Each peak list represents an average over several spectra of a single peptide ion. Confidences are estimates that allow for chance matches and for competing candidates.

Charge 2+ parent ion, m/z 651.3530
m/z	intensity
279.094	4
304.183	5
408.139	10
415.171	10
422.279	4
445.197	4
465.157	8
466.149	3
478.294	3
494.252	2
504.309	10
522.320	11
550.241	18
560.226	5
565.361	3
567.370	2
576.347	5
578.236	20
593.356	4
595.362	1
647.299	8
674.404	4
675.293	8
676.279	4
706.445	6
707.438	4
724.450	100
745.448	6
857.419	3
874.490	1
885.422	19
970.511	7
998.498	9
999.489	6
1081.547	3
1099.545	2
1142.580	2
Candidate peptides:
1. YDEGLPPILTAL [firm]
Calculated mass: 1300.6915 Da
Intensity explained: 83%
Backbone bonds with an ion: 8 of 11
Annotated peaks:
304.18	y3
724.45	y7
279.09	b2
408.14	b3
465.16	b4
578.24	b5
675.29	b6
885.42	b8
998.50	b9
1099.55	b10
706.45	y7-H2O
560.23	b5-H2O
1081.55	b10-H2O
550.24	a5
647.30	a6
857.42	a8
970.51	a9
415.17	int. DEGL
522.32	int. PPILT
593.36	int. PPILTA
707.44	y7-H2O isotope
999.49	b9 isotope

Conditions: Sample origin: Zea mays. The fragmentation method was CID.